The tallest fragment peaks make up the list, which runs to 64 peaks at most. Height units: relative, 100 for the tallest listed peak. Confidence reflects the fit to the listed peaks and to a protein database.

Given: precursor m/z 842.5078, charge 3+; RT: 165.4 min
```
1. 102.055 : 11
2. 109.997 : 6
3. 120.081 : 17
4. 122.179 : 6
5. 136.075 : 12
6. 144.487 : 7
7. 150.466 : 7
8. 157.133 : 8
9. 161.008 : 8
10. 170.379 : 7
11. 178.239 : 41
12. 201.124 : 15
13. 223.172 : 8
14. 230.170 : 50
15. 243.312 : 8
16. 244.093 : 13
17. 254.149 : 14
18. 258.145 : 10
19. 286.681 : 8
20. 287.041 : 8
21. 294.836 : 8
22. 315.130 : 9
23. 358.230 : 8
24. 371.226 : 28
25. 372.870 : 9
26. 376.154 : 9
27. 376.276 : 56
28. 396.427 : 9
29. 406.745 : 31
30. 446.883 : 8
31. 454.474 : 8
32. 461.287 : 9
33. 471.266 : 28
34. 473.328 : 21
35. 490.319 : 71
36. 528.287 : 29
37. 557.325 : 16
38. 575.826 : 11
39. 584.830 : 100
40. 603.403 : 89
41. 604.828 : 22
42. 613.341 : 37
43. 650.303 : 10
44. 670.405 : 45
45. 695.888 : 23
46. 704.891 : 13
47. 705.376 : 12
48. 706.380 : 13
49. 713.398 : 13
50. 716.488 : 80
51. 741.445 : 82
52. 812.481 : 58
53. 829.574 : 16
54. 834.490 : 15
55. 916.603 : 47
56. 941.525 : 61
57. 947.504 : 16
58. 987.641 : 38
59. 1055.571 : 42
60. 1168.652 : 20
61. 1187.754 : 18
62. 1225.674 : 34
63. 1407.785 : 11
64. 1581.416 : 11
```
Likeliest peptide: [TMT6plex]-QAQLAAENLGISLASLLLNK[TMT6plex] [0.99]
Formula: C107[13C]8H199N27[15N]2O33
Calculated mass: 2524.4994 Da
Error: +0.9 ppm
Bond coverage: 17 of 19
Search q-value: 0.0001
Protein match: Porphobilinogen deaminase (HMBS, D3W810)
Protein positions: 326-345
Order not shown by the fragments: A2-Q3, S12-L13
Ions assigned: 102.055 = imm(E), 201.124 = int(IS), 230.170 = cleaved tag, 244.093 = int(EN), 258.145 = int(GIS), 315.130 = int(AEN), 358.230 = b1, 371.226 = int(LGIS), 376.276 = y1, 490.319 = y2, 557.325 = b3, 603.403 = y3, 670.405 = b4, 716.488 = y4, 741.445 = b5, 812.481 = b6, 829.574 = y5, 916.603 = y6, 941.525 = b7, 987.641 = y7, 1055.571 = b8, 1168.652 = b9, 1187.754 = y9, 1225.674 = b10, 1407.785 = b12-18

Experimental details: Origin (species): Felis catus. Experimental condition: material: kidney medulla. Proteins were subjected to digestion with trypsin. The measurements were made on Orbitrap Fusion Lumos.